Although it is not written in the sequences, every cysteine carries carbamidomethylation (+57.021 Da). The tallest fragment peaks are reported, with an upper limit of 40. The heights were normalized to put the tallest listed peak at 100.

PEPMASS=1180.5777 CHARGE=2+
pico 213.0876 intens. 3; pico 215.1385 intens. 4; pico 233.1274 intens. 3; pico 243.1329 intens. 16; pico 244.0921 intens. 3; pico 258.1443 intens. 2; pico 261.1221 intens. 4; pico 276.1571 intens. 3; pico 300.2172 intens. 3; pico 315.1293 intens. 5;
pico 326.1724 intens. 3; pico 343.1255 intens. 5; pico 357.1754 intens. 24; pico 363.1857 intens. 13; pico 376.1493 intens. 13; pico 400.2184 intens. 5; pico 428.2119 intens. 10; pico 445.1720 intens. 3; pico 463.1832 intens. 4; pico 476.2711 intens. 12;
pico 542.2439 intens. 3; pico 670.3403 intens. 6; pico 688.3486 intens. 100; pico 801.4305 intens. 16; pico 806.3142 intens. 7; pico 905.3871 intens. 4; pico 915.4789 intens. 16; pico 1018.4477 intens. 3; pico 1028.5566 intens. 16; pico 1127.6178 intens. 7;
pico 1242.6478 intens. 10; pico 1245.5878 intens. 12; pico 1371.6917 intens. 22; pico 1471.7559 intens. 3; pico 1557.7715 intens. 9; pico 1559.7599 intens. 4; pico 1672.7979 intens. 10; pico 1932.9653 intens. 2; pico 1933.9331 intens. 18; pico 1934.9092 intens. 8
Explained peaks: 688.3486 -> y6; 357.1754 -> b3; 1371.6917 -> y12; 1028.5566 -> y9; 243.1329 -> b2; 915.4789 -> y8; 801.4305 -> y7; 376.1493 -> PYD internal; 363.1857 -> y3; 476.2711 -> y4; 428.2119 -> b4; 1242.6478 -> y11; 1672.7979 -> b15; 1127.6178 -> y10; 670.3403 -> y6-H2O; 400.2184 -> a4; 315.1293 -> ENA internal; 215.1385 -> a2; 463.1832 -> PYDS internal; 261.1221 -> PY internal; 233.1274 -> PY-CO internal; 213.0876 -> PD internal; 244.0921 -> EN internal; 326.1724 -> IPD internal; 276.1571 -> y2; 542.2439 -> PDLSE internal; 258.1443 -> y2-H2O
Candidate peptides: {"IENAPYDSVEDVLNIPDLSEK": "99%"}
PTMs: none
Precursor error: -1.0 ppm
Explained intensity: 81%
Bond coverage: 13 of 20
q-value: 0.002
Source protein: Photosystem II extrinsic protein U (psbU, P74765)
Peptide ends: one end was not made by the enzyme

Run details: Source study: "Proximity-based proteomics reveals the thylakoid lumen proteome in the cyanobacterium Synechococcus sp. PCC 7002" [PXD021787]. The study's record names Synechococcus sp. and Picosynechococcus sp. PCC 7002. Experimental condition: strain: PCC 7002; material: cells; medium: A+ medium, 37 °C, continuous light; treatment: biotin-phenol 2.5 mM 30 min then H2O2 10 mM 1 min (APEX2 labelling); extract: streptavidin enrichment of biotinylated proteins, on-bead trypsin digest. The enzyme used for digestion was trypsin. Spectra were acquired on Q Exactive HF-X. Peaks come from MaxQuant's processed lists, in which most multiply charged fragments are given as 1+.